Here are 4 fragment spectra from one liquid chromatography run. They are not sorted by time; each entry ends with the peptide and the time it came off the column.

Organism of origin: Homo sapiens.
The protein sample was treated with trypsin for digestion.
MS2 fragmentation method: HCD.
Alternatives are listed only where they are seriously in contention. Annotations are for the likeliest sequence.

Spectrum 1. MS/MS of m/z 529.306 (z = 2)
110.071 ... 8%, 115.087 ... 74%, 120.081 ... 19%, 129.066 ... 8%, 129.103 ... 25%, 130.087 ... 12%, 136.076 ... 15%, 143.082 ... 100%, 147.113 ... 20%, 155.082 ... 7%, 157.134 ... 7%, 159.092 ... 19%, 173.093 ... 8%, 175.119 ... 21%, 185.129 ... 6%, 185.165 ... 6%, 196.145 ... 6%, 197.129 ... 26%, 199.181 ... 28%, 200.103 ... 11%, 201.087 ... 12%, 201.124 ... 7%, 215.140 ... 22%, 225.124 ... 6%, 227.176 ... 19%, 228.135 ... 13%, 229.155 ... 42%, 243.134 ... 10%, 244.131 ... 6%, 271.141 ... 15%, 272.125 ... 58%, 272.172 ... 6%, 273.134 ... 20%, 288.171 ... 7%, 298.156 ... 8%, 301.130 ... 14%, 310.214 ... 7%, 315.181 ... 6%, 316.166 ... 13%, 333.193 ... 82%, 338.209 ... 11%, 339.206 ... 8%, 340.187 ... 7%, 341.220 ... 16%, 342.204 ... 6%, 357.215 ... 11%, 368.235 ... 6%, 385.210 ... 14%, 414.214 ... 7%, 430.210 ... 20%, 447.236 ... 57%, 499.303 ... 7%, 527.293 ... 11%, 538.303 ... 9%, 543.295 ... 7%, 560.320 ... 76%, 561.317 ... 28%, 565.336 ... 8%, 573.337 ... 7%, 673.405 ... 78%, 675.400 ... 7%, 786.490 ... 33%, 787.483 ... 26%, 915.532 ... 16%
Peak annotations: y1+ at 147.113, y2+ at 333.193, y3+ at 447.236, y4+ at 560.320, y5+ at 673.405, y6+ at 786.490, y7+ at 915.532, b2+ at 143.082, b3+ at 272.125, b4+ at 385.210, y1-H2O+ at 129.103, y1-NH3+ at 130.087, y2-H2O+ at 315.181, y2-NH3+ at 316.166, y3-NH3+ at 430.210, y4-NH3+ at 543.295, a2+ at 115.087, a3+ at 244.131, a4+ at 357.215, int AQ[+0.9840]-CO at 173.093, int II-CO at 199.181, int AQ[+0.9840] at 201.087, int Q[+0.9840]I-CO at 215.140, int II at 227.176, int LN at 228.135, int Q[+0.9840]I at 243.134, int NW-CO at 273.134, int NW at 301.130, int ILN at 341.220, int LNW at 414.214, Imm-W at 159.092
Peptide matches: {"AAQ[+0.9840]IILNWK": "99%"}
RT (min): 66.0

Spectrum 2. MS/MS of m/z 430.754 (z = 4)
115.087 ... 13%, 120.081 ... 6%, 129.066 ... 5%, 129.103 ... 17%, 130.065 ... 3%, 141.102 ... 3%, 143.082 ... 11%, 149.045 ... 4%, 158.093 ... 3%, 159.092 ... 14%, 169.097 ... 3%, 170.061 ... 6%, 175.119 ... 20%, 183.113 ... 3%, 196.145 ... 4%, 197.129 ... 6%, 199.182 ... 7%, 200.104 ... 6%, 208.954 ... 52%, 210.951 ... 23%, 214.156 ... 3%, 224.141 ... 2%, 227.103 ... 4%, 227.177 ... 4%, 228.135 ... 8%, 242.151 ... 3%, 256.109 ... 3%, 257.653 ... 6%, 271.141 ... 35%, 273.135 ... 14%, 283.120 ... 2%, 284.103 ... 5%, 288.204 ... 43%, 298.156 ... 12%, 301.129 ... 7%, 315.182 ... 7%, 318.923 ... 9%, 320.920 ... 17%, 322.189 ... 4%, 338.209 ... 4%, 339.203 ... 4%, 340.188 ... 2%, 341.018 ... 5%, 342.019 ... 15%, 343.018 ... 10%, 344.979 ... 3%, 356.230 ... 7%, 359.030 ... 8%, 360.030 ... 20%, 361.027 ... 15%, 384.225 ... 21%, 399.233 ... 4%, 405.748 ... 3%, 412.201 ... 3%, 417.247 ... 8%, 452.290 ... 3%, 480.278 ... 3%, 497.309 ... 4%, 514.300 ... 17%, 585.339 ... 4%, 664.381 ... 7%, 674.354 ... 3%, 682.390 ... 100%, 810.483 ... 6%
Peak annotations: y1+ at 175.119, y2+ at 288.204, y3+ at 417.247, y4+ at 514.300, y4++ at 257.653, y5+ at 585.339, y6+ at 682.390, y7+ at 810.483, y7++ at 405.748, b2+ at 143.082, b3+ at 271.141, b4+ at 384.225, b5+ at 497.309, y1-NH3+ at 158.093, y3-H2O+ at 399.233, y6-H2O+ at 664.381, b5-NH3+ at 480.278, a2+ at 115.087, a4+ at 356.230, int PA-CO at 141.102, int PA at 169.097, int II-CO at 199.182, int AQ at 200.104, int QI-CO at 214.156, int PE at 227.103, int II at 227.177, int LN at 228.135, int QI at 242.151, int NW-CO at 273.135, int NW at 301.129, int WK at 315.182, int PEI at 340.188, Imm-W at 159.092
Peptide matches: {"AAQIILNWKPAPEIR": "99%"}
RT (min): 65.1

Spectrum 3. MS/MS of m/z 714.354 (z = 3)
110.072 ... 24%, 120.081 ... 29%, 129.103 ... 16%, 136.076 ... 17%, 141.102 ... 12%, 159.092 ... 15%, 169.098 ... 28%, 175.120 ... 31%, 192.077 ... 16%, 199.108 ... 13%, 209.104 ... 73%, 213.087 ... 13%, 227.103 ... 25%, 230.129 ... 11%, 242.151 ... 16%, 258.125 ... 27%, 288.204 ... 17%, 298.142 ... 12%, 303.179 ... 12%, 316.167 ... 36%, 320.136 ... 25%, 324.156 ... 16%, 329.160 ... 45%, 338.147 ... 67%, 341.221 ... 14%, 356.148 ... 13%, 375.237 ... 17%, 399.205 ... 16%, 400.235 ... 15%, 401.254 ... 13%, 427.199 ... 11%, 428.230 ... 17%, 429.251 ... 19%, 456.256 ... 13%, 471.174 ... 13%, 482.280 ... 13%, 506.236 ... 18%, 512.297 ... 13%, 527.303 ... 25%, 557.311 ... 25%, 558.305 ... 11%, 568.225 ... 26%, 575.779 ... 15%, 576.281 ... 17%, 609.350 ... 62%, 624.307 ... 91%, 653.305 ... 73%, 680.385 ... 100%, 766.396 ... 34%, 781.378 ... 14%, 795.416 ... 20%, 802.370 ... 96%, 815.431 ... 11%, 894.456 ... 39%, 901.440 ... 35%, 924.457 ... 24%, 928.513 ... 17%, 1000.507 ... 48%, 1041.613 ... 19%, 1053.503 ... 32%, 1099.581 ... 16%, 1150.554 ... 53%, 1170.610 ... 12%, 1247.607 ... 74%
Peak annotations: y1+ at 175.120, y2+ at 288.204, y3+ at 375.237, y4+ at 512.297, y5+ at 609.350, y6+ at 680.385, y7+ at 795.416, y8+ at 924.457, y9+ at 1053.503, y10+ at 1150.554, y10++ at 575.779, y11+ at 1247.607, y11++ at 624.307, b2+ at 209.104, b3+ at 338.147, b5+ at 506.236, b6+ at 653.305, b7+ at 766.396, b8+ at 894.456, b3-H2O+ at 320.136, int PA-CO at 141.102, int PA at 169.098, int Q[+0.9840]P-CO at 199.108, int Q[+0.9840]P at 227.103, int LQ at 242.151, int Q[+0.9840]PA at 298.142, int PAF at 316.167, int PPE at 324.156, int PEE at 356.148, int PAFL at 429.251, int PEED at 471.174, int PAFLQ at 557.311, int PPEED at 568.225, Imm-H at 110.072, Imm-F at 120.081, y10++ 13C at 576.281
Peptide matches: {"AHQ[+0.9840]PAFLQPPEEDAPHSLR": "99%"}
RT (min): 50.8

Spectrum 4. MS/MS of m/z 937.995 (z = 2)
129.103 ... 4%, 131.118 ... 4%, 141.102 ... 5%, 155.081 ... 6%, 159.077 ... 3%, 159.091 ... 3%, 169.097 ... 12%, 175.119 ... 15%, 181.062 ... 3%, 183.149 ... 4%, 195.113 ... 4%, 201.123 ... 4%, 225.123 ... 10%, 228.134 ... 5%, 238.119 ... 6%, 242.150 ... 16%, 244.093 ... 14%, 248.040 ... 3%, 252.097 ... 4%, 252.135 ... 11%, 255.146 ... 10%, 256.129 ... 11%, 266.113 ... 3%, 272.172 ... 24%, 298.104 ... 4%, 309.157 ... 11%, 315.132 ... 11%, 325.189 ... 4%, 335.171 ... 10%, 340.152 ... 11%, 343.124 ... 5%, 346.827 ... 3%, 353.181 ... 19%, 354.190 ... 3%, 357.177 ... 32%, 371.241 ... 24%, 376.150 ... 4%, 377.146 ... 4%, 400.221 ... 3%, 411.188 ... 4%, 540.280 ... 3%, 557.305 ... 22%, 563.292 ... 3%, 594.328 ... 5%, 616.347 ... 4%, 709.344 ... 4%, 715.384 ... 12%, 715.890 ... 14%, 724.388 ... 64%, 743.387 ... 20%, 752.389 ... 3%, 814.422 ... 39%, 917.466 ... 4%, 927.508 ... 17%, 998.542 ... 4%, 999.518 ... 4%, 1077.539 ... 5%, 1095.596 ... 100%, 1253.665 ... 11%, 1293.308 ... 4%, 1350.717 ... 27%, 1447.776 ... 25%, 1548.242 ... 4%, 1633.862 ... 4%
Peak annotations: y1+ at 175.119, y2+ at 272.172, y3+ at 371.241, y5+ at 557.305, y6+ at 743.387, y7+ at 814.422, y8+ at 927.508, y9+ at 998.542, y10+ at 1095.596, y12+ at 1253.665, y13+ at 1350.717, y14+ at 1447.776, y14++ at 724.388, b2+ at 242.150, b3+ at 357.177, y2-NH3+ at 255.146, y5-NH3+ at 540.280, y14-H2O++ at 715.384, b2-NH3+ at 225.123, b3-NH3+ at 340.152, b4-NH3+ at 411.188, int AP-CO at 141.102, int PG at 155.081, int GT at 159.077, int AP at 169.097, int PP at 195.113, int PGT-H2O at 238.119, int QD at 244.093, int PPG at 252.135, int PGT at 256.129, int QDA at 315.132, int PPGT at 353.181, Imm-W at 159.091, y14-H2O++ 13C at 715.890
Peptide matches: {"LQDAPPGTPAIAWGEVPR": "99%"}
RT (min): 66.5